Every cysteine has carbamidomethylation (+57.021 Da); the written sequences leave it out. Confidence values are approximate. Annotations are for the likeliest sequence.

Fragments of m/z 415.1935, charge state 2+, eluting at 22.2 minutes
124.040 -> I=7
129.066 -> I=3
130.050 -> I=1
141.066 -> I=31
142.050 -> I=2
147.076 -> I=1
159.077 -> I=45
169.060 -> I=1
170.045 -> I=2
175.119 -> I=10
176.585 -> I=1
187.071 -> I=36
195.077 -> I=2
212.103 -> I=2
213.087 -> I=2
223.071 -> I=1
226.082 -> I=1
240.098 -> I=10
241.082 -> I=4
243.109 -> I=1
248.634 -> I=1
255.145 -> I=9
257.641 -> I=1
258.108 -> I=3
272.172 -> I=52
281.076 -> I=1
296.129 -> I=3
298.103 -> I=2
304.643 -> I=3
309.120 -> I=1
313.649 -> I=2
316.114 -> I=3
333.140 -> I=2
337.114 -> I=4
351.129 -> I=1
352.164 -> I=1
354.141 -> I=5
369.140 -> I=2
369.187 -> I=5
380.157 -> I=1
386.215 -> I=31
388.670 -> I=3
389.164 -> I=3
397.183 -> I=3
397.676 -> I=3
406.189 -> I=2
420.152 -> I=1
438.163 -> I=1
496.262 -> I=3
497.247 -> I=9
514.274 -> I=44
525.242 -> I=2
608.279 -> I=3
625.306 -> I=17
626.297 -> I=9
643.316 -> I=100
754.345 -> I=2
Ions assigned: {"175.119": "y1", "272.172": "y2", "386.215": "y3", "514.274": "y4", "257.641": "y4²⁺", "643.316": "y5", "187.071": "b2", "316.114": "b3", "255.145": "y2-NH3", "369.187": "y3-NH3", "496.262": "y4-H2O", "497.247": "y4-NH3", "625.306": "y5-H2O", "313.649": "y5-NH3²⁺", "754.345": "y6-H2O", "169.060": "b2-H2O", "298.103": "b3-H2O", "159.077": "a2", "406.189": "precursor-H2O²⁺", "212.103": "NP internal", "240.098": "EQ-H2O internal", "243.109": "QN internal", "258.108": "EQ internal"}
Possible peptides: {"GEEQNPR": "firm"}
Formula: C32H52N12O14
Bond coverage: 5 of 6
Protein match: Transmembrane protein 51 (TMEM51, Q9NW97)
Location: 147-153
Observed mass: 828.372 Da

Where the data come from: The sample was prepared from Homo sapiens. Proteins were proteolysed with trypsin. MS/MS fragmentation: HCD.